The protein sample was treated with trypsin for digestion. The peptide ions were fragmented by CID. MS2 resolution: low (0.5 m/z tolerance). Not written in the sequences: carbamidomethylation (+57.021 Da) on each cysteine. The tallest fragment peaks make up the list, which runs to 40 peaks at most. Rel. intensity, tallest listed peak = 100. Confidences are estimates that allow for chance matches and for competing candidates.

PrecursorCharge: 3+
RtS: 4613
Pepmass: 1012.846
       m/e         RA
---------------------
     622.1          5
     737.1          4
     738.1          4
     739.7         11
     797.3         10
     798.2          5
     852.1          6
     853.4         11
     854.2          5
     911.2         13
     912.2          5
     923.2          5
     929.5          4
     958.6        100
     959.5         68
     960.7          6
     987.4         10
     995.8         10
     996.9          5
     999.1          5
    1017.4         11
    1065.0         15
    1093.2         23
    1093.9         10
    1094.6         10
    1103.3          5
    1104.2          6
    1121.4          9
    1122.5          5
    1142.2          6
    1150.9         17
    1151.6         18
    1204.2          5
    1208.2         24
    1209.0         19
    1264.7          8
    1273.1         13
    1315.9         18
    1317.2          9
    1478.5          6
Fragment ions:
797.3  y7
739.7  y13++
853.4  y15++ +VE
1065.0  y19++
1093.2  y20++ +G
1150.9  y21++ +N(+0.98)
1208.2  y22++ +D
1315.9  y24++ +SQ
911.2  y25+++ +T
622.1  b6
737.1  b7 +D
852.1  b8 +N(+0.98)
1121.4  b11 +GLV
999.1  y18-H2O++
1103.3  b11-H2O
1273.1  b24-H2O++
958.6  y17++ or y27+++
798.2  y7 M+1
1122.5  b11 M+1
Rank 1: YAATSQDN(+0.98)GLVPIVEPEILLDGEHGIER
Match probability: 85%
Also possible: -
PTMs: deamidation on N8
Formula: C133H210N34O47
Theoretical neutral mass: 3035.5088 Da
Bond coverage: 10 of 27
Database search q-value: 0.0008
Order taken from the database: Y1-A3, S5-Q6, L10-V11, P12-I13, V14-E15, P16-D21, G22-R28